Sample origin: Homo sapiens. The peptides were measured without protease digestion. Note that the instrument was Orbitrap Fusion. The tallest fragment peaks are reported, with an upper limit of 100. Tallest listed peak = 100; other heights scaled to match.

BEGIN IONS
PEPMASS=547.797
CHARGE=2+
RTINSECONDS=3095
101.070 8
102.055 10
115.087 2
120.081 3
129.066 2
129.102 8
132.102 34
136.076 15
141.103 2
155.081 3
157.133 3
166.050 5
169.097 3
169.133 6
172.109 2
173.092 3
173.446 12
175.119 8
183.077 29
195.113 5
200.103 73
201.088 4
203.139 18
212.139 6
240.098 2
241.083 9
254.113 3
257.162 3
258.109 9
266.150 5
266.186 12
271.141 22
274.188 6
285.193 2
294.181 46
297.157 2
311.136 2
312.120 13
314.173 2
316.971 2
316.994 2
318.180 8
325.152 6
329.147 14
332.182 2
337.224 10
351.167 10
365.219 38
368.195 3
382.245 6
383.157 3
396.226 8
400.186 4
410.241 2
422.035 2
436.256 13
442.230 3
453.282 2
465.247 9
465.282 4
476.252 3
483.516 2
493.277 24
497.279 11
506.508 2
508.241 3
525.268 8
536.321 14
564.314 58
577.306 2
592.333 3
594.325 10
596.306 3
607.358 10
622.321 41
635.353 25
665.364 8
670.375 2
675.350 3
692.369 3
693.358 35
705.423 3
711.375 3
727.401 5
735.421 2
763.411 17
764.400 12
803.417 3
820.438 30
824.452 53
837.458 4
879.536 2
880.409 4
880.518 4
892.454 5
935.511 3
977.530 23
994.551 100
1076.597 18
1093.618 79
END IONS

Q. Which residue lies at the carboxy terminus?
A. Leucine or isoleucine (L/I)

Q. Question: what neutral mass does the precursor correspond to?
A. Taking the proton mass 1.00728 off the m/z and then multiplying by 2 gives 1093.579 Da.

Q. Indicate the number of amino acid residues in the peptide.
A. The peptide has 11 residues.

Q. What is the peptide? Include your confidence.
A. AQAPPVAQEAL
P(correct): 99%
Alternatives: nothing close

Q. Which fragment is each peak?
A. imm Q = 101.070 | imm E = 102.055 | y1 = 132.102 | a2 = 172.109 | b2-17 = 183.077 | b2 = 200.103 | y2 = 203.139 | b3-17 = 254.113 | int APP = 266.150 | b3 = 271.141 | int PPV = 294.181 | int QAP = 297.157 | int AQE-18 = 311.136 | y3-18 = 314.173 | int AQE = 329.147 | y3 = 332.182 | b4-17 = 351.167 | int APPV = 365.219 | b4 = 368.195 | int PVAQ = 396.226 | int AQEA = 400.186 | y4-18 = 442.230 | b5 = 465.247 | int PPVAQ = 493.277 | int PVAQE = 525.268 | a6 = 536.321 | b6 = 564.314 | int PVAQEA = 596.306 | a7 = 607.358 | int PPVAQE = 622.321 | b7 = 635.353 | y7 = 727.401 | a8 = 735.421 | b8 = 763.411 | y8 = 824.452 | b9 = 892.454